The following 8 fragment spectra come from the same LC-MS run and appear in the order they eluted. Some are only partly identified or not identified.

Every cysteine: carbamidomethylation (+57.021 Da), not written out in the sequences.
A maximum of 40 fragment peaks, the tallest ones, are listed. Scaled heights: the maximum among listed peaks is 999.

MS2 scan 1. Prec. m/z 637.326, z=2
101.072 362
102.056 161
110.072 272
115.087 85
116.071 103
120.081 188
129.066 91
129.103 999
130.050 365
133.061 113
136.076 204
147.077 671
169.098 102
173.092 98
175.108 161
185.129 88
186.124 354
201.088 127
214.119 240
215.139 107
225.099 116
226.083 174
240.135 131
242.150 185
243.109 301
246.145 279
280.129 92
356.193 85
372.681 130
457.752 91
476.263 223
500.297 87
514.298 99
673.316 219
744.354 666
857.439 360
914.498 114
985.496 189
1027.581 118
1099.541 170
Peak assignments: 175.108 is y2, 673.316 is b6, 744.354 is b7, 372.681 is b7²⁺, 857.439 is b8, 985.496 is b9, 1099.541 is b10, 240.135 is b2-NH3, 356.193 is LQN internal, 101.072 is immonium Q, 102.056 is immonium E
Peptide: KQDTAEALQNVG
Certainty: 90%
Close rivals: none close
Theoretical neutral mass: 1272.6310 Da

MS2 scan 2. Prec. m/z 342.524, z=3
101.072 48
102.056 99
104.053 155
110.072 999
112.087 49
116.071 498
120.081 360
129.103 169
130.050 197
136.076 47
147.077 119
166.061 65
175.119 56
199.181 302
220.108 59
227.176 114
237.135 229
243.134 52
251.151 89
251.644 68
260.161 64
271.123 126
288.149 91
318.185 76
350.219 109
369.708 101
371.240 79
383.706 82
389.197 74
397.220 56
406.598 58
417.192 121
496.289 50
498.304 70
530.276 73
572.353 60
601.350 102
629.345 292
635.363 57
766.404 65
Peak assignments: 397.220 is y3, 369.708 is y6²⁺, 288.149 is b2, 629.345 is b5, 251.151 is y2-H2O, 271.123 is b2-NH3, 601.350 is a5, 498.304 is RLLD internal, 101.072 is immonium Q, 104.053 is immonium M, 110.072 is immonium H, 112.087 is immonium R-NH3
Peptide: MRLLDQHL
Certainty: 25%
Close rivals: MRLLDHQL (10%)
These differ by one swap of neighbours.

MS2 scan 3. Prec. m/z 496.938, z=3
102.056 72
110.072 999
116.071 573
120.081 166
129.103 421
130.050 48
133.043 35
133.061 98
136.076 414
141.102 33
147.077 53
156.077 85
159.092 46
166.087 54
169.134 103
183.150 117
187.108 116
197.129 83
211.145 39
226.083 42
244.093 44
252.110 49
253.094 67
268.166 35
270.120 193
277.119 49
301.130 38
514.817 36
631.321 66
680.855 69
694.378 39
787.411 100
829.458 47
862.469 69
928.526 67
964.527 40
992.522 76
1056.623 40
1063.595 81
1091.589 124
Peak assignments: 133.061 is y1, 270.120 is y2, 631.321 is y10²⁺, 680.855 is y11²⁺, 1056.623 is b9, 252.110 is y2-H2O, 253.094 is y2-NH3, 211.145 is b2-NH3, 187.108 is VS internal, 301.130 is YH internal, 102.056 is immonium E, 110.072 is immonium H, 120.081 is immonium F, 136.076 is immonium Y
Peptide: KVEIRVSPFYHN
Certainty: 90%
Close rivals: none close
Theoretical neutral mass: 1487.7885 Da

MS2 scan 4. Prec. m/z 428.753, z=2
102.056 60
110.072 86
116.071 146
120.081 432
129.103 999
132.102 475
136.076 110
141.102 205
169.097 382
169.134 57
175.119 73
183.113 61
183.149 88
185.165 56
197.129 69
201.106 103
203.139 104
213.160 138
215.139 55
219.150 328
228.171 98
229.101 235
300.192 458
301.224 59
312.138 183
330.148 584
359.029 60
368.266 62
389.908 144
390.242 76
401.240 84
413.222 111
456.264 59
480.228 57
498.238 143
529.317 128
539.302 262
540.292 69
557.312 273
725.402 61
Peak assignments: 132.102 is y1, 203.139 is y2, 300.192 is y3, 401.240 is y4, 228.171 is b2, 456.264 is b4, 557.312 is b5, 725.402 is b7, 539.302 is b5-H2O, 529.317 is a5, 312.138 is PMT-H2O internal, 330.148 is PMT internal, 498.238 is PMTPA internal
Peptide: KVPMTPAL
Certainty: 95%
Close rivals: none close
Theoretical neutral mass: 855.4888 Da

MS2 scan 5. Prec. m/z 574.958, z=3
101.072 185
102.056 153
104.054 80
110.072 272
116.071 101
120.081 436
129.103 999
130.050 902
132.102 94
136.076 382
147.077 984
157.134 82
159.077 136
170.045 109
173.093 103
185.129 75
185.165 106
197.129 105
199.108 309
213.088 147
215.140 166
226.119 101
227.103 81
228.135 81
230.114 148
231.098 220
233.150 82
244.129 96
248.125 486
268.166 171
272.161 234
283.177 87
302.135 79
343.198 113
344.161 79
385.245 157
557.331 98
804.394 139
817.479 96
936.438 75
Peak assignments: 147.077 is y1, 248.125 is y2, 244.129 is b2, 173.093 is b3²⁺, 804.394 is b7, 130.050 is y1-NH3, 230.114 is y2-H2O, 231.098 is y2-NH3, 343.198 is y3-H2O, 226.119 is b2-H2O, 227.103 is b2-NH3, 157.134 is AL-CO internal, 185.129 is AL internal, 197.129 is LT-H2O internal, 215.140 is LT internal, 302.135 is TEA internal, 101.072 is immonium Q, 102.056 is immonium E, 104.054 is immonium M
Peptide: KDTQSMIKETEALTQ
Certainty: 90%
Close rivals: none close
Theoretical neutral mass: 1721.8506 Da

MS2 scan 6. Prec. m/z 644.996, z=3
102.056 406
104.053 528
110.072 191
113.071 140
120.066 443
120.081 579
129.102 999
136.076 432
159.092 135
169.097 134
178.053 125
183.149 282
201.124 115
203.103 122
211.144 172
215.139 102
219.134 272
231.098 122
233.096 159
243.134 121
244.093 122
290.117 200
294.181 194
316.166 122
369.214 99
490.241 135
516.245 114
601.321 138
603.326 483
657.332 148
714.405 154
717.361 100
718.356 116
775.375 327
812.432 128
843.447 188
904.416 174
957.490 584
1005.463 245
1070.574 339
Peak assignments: no assignments
Peptide: unknown
Several fragments fit a peptide of similar m/z: KVPAFAESVTEGDIRWE (3+, m/z 645.33): 490.241 is y3, 603.326 is y4, 718.356 is y5, 775.375 is y6, 904.416 is y7, 1005.463 is y8

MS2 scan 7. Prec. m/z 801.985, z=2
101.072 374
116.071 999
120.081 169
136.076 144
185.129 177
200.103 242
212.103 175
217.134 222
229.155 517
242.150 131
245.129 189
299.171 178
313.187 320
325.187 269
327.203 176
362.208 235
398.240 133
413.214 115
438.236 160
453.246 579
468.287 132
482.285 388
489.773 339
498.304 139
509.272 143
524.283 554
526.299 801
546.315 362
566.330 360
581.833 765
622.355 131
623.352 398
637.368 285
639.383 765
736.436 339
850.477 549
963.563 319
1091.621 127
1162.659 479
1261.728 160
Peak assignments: no assignments
Peptide: unassigned

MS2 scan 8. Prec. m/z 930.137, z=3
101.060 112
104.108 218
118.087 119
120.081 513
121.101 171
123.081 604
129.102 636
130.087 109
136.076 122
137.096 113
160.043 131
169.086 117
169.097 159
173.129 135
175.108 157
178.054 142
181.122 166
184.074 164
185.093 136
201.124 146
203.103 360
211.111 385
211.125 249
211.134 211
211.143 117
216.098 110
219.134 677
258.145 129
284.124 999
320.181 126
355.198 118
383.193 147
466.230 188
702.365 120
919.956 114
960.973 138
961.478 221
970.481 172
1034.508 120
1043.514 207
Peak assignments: no assignments
Peptide: no confident match

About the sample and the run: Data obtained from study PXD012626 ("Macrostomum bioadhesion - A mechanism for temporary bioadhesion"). The origin of the sample is Macrostomum lignano. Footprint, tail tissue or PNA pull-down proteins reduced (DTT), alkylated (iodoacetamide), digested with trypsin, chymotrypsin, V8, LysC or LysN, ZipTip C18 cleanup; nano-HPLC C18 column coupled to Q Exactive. Sample conditions: strain: DV1; material: tail tissue; extract: deglycosylated. The enzyme used for digestion was Lys-N. Run on Q Exactive, fragmented with HCD.